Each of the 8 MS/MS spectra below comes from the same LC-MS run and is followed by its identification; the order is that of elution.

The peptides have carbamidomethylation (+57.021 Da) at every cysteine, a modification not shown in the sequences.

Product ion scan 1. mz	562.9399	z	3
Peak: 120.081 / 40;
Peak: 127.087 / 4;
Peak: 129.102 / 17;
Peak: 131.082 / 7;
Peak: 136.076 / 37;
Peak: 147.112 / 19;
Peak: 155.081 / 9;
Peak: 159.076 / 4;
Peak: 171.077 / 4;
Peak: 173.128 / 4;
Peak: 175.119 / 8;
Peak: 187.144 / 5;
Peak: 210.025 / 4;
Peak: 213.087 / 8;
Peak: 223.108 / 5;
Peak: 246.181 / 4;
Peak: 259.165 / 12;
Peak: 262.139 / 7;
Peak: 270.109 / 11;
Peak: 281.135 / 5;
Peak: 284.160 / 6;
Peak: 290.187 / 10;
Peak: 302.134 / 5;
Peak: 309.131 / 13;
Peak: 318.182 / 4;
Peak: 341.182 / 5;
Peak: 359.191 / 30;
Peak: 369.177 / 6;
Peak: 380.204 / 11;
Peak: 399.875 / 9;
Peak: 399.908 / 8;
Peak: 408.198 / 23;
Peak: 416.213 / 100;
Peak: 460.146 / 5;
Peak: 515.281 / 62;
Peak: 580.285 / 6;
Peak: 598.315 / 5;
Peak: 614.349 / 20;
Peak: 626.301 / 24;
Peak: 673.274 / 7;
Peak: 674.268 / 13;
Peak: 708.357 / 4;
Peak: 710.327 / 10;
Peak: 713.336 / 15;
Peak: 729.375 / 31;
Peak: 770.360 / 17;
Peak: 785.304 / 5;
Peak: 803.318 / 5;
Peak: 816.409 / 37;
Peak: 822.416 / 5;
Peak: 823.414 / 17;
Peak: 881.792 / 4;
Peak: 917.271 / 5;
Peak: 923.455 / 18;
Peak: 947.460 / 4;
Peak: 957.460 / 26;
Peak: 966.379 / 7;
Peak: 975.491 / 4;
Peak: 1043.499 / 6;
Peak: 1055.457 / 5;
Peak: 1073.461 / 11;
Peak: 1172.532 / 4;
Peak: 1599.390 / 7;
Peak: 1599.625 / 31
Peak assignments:
147.112 y1 +K
262.139 y2 +D
359.191 y3 +P
416.213 y4 +G
515.281 y5 +V
614.349 y6 +V
729.375 y7 +D
816.409 y8 +S
309.131 b4
408.198 b5 +V
626.301 b7 +AF
713.336 b8 +S
770.360 b9 +G
1073.461 b12 +TSD
1172.532 b13 +V
129.102 y1-H2O
341.182 y3-H2O
1043.499 y11-H2O
1055.457 b12-H2O
281.135 a4
380.204 a5
127.087 GP-CO internal
131.082 GT-CO internal
155.081 GP internal
159.076 GT internal
213.087 PD internal
270.109 GPD internal
302.134 SDV internal
318.182 VAF internal
369.177 VGPD internal
120.081 immonium F
Proposed sequence: GGGHVAFSGTSDVVGPDK, very high, 99%
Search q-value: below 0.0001; Protein: Calcium-transporting ATPase (A0A5K4FAG2); Species: Schistosoma mansoni; Measured neutral mass: 1685.798 Da; Residues the ladder does not order: G1-H4, A6-F7

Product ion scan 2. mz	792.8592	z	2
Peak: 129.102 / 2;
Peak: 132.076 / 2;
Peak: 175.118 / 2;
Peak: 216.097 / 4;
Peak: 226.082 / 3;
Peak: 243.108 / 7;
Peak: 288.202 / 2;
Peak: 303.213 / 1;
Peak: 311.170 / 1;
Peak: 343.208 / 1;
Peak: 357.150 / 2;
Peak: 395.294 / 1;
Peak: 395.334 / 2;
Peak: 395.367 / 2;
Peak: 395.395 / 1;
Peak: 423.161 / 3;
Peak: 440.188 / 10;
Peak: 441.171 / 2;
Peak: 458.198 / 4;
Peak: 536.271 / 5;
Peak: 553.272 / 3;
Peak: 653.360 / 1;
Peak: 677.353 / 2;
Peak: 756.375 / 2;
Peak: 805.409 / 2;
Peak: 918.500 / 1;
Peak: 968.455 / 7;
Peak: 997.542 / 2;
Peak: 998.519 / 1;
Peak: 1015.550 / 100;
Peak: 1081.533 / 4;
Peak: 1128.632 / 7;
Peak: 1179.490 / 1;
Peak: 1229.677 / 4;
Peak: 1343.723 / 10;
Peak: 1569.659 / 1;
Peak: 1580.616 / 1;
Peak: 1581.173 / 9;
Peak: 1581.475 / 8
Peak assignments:
175.118 y1 +R
343.208 y3 +PA
756.375 y6 +FHE
968.455 y8 +PD
216.097 b3 +AGS
Proposed sequence: AGSWNTPDFHEPAR, high, 90%
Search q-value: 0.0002; Protein: Eukaryotic translation initiation factor 2c,putative (A0A5K4EIZ2); Species: Schistosoma mansoni; Measured neutral mass: 1583.704 Da; Residues the ladder does not order: A1-S3, W4-T6, P7-D8, F9-E11, P12-A13

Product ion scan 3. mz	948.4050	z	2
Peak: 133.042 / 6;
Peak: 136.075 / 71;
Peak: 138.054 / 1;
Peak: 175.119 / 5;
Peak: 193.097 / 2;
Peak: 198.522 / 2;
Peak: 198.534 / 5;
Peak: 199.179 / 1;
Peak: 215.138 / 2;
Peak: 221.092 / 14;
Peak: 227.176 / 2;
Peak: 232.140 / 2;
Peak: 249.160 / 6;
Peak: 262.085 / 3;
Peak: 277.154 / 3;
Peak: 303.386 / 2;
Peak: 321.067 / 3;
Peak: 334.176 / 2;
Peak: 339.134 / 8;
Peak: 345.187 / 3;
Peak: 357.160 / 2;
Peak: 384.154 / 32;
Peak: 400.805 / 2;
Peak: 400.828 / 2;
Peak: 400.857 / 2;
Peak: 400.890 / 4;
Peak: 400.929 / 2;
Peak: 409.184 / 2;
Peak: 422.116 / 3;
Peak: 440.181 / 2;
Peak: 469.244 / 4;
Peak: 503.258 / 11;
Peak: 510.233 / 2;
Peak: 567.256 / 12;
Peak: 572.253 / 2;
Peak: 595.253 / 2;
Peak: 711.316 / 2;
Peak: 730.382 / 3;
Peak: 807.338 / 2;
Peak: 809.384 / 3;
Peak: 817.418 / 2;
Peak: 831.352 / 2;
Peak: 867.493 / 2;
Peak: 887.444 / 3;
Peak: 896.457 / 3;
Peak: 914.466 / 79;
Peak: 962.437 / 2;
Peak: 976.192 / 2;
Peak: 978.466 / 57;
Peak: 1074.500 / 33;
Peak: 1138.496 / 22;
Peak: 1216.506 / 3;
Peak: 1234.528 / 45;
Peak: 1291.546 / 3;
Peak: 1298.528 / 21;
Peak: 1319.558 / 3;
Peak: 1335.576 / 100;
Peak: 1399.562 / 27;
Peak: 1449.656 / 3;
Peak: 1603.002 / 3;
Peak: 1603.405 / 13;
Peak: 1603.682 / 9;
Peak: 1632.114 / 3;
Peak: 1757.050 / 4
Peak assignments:
175.119 y1 +R
409.184 y3 +SM[Oxidation]
510.233 y4 +T
567.256 y5 +G
978.466 y9
1138.496 y10 +C
1298.528 y11 +C
1399.562 y12 +T
221.092 b2 +YG
384.154 b3 +Y
345.187 y3-CH4SO
503.258 y5-CH4SO
730.382 y7-CH4SO
817.418 y8-CH4SO
914.466 y9-CH4SO
1074.500 y10-CH4SO
1234.528 y11-CH4SO
1335.576 y12-CH4SO
193.097 a2
334.176 GYI internal
422.116 TCC internal
133.042 immonium C(cam)
136.075 immonium Y
Proposed sequence: YGYITCCPSNLGTSM[Oxidation]R, very high, 99%
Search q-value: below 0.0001; Measured neutral mass: 1894.795 Da; Residues the ladder does not order: Y1-G2, P8-L11, S14-M15

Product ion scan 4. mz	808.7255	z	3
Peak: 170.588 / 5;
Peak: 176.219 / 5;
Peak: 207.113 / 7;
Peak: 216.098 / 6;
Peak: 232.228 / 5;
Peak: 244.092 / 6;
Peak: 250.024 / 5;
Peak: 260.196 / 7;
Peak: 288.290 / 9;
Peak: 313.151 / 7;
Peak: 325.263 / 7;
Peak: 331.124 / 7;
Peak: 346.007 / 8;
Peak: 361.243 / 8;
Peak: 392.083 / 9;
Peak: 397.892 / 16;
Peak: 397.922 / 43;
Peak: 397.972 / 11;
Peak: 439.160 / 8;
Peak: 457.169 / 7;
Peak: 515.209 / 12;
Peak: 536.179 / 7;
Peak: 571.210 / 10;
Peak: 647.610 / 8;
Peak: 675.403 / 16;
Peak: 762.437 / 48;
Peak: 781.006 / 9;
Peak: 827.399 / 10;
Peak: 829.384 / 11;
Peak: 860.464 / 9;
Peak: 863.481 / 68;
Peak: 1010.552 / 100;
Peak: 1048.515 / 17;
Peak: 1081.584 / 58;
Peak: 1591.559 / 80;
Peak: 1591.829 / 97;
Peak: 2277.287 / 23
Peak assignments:
260.196 y2 +LK
361.243 y3 +T
675.403 y6 +SQV
762.437 y7 +S
863.481 y8 +T
1010.552 y9 +F
1081.584 y10 +A
457.169 b5-NH3
571.210 b6-NH3
216.098 NT internal
244.092 DQ internal
313.151 TNP internal
331.124 QSD internal
515.209 PSQSD internal
Proposed sequence: GSNNTNPSQSDQLAFTSSQVTLK, high, 90%
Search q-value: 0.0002; Measured neutral mass: 2423.155 Da; Residues the ladder does not order: G1-L13, S18-V20, L22-K23

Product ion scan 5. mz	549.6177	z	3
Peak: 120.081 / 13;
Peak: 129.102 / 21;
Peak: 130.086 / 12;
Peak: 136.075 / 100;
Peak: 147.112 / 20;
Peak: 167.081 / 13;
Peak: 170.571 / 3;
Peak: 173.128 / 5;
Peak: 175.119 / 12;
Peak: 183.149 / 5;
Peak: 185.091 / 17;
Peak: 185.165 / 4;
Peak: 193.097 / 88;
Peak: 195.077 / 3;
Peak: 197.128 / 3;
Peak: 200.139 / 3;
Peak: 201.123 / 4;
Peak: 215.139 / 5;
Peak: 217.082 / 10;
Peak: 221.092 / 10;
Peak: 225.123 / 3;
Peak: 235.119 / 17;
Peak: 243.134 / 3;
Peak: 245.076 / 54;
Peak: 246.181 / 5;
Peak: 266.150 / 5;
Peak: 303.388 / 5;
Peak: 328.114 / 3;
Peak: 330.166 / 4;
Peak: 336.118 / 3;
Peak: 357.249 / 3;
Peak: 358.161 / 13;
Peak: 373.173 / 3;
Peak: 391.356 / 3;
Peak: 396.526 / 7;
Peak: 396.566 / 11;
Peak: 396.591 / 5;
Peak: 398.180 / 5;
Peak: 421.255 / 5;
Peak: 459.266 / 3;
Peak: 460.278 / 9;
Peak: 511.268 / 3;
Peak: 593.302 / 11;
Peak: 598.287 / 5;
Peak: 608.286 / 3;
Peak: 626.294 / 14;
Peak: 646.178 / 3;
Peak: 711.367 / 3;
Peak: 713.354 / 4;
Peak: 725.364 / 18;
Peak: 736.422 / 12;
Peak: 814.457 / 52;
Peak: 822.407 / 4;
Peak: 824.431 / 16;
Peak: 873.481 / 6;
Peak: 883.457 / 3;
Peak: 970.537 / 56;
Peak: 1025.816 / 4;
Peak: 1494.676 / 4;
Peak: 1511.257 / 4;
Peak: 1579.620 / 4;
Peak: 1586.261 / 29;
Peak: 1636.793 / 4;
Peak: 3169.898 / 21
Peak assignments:
147.112 y1 +K
246.181 y2 +V
173.128 y3^2+ +V
460.278 y4 +D
736.422 y6 +YI
873.481 y7 +H
970.537 y8 +P
221.092 b2 +GY
336.118 b3 +D
129.102 y1-H2O
130.086 y1-NH3
193.097 a2
197.128 VP internal
215.139 EL-CO internal
217.082 DE-CO internal
225.123 EL-H2O internal
235.119 PH internal
243.134 EL internal
245.076 DE internal
358.161 DEL internal
398.180 PHY internal
511.268 PHYI internal
626.294 PHYID internal
725.364 PHYIDV internal
136.075 immonium Y
Proposed sequence: GYDELVPHYIDVVK, very high, 99%
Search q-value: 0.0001; Protein: Glycogen debranching enzyme (A0A3Q0KC14); Species: Schistosoma mansoni; Measured neutral mass: 1645.831 Da; Residues the ladder does not order: G1-Y2, E4-V6, Y9-I10

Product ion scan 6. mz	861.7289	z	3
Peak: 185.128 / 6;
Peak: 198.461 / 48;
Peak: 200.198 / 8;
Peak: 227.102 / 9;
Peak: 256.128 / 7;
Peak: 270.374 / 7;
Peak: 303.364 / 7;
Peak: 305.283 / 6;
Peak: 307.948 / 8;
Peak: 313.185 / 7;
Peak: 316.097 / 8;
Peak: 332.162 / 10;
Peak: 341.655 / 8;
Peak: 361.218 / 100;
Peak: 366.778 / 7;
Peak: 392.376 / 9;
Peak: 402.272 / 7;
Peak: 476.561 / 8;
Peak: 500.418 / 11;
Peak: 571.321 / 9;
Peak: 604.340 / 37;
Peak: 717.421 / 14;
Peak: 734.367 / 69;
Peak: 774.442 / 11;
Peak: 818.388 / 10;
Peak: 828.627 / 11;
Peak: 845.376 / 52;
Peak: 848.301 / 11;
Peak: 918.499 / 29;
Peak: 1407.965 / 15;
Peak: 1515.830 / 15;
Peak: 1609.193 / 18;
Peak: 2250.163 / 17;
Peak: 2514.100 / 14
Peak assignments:
604.340 y6
717.421 y7 +L
774.442 y8 +G
918.499 y10 +GS
185.128 b2 +AI
332.162 b3 +M[Oxidation]
Proposed sequence: AIM[Oxidation]PNNEFFDDPEEGSGLGGTTLR, high, 90%
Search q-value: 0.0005; Measured neutral mass: 2582.165 Da; Residues the ladder does not order: A1-I2, P4-E14, G15-S16, G19-R24

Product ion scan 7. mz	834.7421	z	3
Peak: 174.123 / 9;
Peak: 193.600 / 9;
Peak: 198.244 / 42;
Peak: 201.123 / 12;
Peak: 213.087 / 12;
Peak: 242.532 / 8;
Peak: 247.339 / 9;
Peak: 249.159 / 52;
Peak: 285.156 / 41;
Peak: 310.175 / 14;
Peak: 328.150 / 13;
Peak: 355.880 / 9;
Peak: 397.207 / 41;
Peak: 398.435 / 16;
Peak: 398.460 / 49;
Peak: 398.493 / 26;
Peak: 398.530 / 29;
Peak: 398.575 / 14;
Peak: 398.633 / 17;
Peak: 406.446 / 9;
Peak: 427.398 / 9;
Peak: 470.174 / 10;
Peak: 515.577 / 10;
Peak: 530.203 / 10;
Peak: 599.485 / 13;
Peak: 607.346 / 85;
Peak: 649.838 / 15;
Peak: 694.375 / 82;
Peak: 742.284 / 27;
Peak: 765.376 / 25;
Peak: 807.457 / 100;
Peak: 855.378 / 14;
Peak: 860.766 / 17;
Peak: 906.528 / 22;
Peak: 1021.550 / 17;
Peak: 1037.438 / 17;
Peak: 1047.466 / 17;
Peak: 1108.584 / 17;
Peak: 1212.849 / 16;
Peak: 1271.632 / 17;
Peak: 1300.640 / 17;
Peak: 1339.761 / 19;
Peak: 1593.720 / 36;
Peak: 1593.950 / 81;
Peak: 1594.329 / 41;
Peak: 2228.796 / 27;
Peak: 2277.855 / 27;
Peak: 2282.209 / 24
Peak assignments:
310.175 y2 +YK
397.207 y3 +S
607.346 y5 +PL
694.375 y6 +S
807.457 y7 +I
906.528 y8 +V
1021.550 y9 +D
1108.584 y10 +S
249.159 a2
328.150 PET internal
Proposed sequence: YLPETSDETIGSTSDVISPLSYK, high, 90%
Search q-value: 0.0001; Protein: MFS domain-containing protein (A0A5K4F2H1); Species: Schistosoma mansoni; Measured neutral mass: 2501.204 Da; Residues the ladder does not order: Y1-T13, P19-L20, Y22-K23

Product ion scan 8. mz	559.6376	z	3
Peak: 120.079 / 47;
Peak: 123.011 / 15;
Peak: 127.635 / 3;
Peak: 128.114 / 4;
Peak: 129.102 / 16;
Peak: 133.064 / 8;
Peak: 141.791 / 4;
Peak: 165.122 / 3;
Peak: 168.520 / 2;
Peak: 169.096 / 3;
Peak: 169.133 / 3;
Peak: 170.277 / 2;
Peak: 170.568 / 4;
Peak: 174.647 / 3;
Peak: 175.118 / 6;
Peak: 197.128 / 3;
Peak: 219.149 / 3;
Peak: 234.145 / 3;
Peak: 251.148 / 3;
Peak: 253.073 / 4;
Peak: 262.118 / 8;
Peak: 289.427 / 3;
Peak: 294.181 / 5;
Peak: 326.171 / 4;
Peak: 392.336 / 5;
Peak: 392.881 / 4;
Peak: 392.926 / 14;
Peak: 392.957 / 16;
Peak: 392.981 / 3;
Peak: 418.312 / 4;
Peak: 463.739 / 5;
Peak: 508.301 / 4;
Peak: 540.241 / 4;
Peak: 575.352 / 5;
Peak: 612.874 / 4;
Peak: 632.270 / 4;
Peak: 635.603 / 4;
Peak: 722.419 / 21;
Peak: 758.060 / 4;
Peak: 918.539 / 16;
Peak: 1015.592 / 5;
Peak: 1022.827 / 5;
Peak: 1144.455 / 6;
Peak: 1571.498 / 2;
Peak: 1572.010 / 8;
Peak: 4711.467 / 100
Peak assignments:
175.118 y1 +R
575.352 y5
722.419 y6 +F
918.539 y8 +PV
1015.592 y9 +P
508.301 y9^2+
262.118 b3 +GGF
294.181 VPP internal
120.079 immonium F
Proposed sequence: GGFVSDVPPVFTVTVR, high, 90%
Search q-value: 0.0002; Protein: Translocon-associated protein subunit delta (G4VHM6); Species: Schistosoma mansoni; Measured neutral mass: 1675.891 Da; Residues the ladder does not order: G1-F3, V4-V7, P9-V10, T12-V15

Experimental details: The sample was sourced from Schistosoma mansoni. Proteolysis was carried out with trypsin. Analysis was carried out on Q Exactive HF.